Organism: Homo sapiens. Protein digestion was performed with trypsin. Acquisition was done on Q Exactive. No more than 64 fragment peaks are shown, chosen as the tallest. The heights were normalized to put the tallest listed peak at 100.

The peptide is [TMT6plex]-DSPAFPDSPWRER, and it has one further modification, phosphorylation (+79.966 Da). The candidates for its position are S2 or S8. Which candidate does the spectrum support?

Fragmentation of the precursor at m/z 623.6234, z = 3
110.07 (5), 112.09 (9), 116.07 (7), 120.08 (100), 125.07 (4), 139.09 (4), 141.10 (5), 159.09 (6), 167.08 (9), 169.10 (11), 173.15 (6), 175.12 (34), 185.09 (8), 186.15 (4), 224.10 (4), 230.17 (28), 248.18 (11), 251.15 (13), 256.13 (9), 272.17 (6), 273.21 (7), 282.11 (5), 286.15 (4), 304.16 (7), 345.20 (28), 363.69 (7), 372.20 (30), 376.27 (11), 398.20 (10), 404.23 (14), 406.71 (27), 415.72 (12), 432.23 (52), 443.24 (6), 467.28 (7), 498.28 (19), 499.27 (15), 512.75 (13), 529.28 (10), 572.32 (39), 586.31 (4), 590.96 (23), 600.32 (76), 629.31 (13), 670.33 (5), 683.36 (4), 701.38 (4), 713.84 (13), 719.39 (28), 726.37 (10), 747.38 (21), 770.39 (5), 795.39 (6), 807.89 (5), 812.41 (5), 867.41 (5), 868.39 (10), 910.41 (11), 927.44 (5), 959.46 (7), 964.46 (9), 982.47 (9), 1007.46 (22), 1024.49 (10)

With the modification on S8 there is a fit to b_2 at 432.23, b_4 at 600.32 and b_5 at 747.38; with it on S2 there is not. The site is S8: [TMT6plex]-DSPAFPDS[Phospho]PWRER.

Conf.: 99%
Peak identities: Imm-R-17 112.09, Imm-F 120.08, int. PA-28 141.10, Imm-W 159.09, int. SP-18 167.08, int. PA 169.10, y_1 175.12, int. SP 185.09, whole tag 230.17, int. SPA 256.13, y_2-18 286.15, y_2 304.16, b_1 345.20, y_5-17^2+ 363.69, y_5^2+ 372.20, a_2 404.23, y_6-98^2+ 406.71, b_2 432.23, y_3-17 443.24, y_8-98^2+ 512.75, b_3 529.28, a_4 572.32, precursor-98^3+ 590.96, b_4 600.32, y_4-17 629.31, y_11-98^2+ 670.33, y_12-98^2+ 713.84, a_5 719.39, y_5-17 726.37, b_5 747.38, y_6-98 812.41, y_7-98 927.44, b_7 959.46, y_8-98 1024.49